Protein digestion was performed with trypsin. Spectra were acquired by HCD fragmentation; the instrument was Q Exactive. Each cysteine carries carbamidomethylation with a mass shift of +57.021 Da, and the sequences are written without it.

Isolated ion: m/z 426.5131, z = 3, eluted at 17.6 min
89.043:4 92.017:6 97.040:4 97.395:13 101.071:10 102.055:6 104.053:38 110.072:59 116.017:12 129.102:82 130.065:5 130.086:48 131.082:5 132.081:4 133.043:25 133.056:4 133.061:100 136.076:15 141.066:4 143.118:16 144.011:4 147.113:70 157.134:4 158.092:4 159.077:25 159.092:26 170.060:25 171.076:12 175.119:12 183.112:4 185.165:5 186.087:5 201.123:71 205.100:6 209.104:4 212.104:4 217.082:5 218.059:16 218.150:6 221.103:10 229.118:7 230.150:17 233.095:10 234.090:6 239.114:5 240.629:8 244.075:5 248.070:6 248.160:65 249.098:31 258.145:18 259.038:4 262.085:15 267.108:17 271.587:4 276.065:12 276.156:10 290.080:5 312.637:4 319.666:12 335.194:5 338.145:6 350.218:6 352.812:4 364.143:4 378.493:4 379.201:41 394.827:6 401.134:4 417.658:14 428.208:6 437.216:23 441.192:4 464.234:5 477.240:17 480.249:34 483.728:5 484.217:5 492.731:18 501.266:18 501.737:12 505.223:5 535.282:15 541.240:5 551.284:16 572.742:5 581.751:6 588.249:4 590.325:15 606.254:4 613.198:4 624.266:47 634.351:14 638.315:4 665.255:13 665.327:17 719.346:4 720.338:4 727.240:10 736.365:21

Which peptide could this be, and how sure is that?
DCEHANATMTK - confident

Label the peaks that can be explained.
102.055 imm. E, 104.053 imm. M, 110.072 imm. H, 129.102 y1-H2O+, 130.086 y1-NH3+, 133.043 imm. C(cam), 147.113 y1+, 230.150 y2-H2O+, 240.629 y4++, 248.070 a2+, 248.160 y2+, 271.587 b4++, 276.065 b2+, 338.145 internal-EHA, 379.201 y3+, 428.208 y8-H2O++, 437.216 y8++, 480.249 y4+, 492.731 y9-H2O++, 501.737 y9++, 551.284 y5+, 572.742 y10-H2O++, 581.751 y10++, 613.198 b5+, 665.327 y6+, 727.240 b6+, 736.365 y7+

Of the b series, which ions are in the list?
b2, b4, b5 and b6.

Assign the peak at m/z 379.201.
The identity of the m/z 379.201 peak is y3+: the last 3 residues (MTK), charge 1+.